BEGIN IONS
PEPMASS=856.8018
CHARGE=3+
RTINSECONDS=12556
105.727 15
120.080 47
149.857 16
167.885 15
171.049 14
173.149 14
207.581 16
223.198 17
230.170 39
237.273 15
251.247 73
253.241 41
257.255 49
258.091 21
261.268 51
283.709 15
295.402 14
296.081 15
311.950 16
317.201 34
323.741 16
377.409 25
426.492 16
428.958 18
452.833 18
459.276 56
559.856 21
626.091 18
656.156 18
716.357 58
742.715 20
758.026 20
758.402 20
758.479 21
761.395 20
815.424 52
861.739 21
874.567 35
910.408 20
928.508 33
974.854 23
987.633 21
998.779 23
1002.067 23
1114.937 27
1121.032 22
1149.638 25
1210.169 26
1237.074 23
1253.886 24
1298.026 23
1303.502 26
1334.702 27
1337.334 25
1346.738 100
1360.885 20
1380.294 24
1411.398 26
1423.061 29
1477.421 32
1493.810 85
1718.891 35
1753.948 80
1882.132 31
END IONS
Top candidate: [TMT6plex]-SAAPC[Carbamidomethyl]VLFFDELDSIAK[TMT6plex]AR, fairly high
Modified residues: a TMT 6/10/11-plex tag on the N-terminus, carbamidomethylation on C5 and a TMT 6/10/11-plex tag on K17
Theoretical neutral mass: 2567.3823 Da
Error: +0.5 ppm
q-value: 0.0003
Taxon: Mytilus galloprovincialis
Precursor neutral mass: 2567.384 Da
Residues whose order the peaks leave open: P4-C5, D10-D13, S14-R19
Identified fragments: y6+ 874.567, y10+ 1346.738, y11+ 1493.810, y13+ 1753.948, b1+ 317.201, b3+ 459.276, b5+ 716.357, b6+ 815.424, b7+ 928.508, imm. F 120.080, intact tag 230.170

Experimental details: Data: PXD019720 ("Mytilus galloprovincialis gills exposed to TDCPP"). The sample was taken from Mytilus galloprovincialis. Sample conditions: run type: fraction series; material: gills; mixed conditions: control, solvent control (acetone) and TDCPP 10 µg/L at 7 and 28 days; extract: high pH reversed-phase peptide fraction; fraction: fraction 6. The digestion used trypsin. The spectra were recorded on LTQ Orbitrap Elite.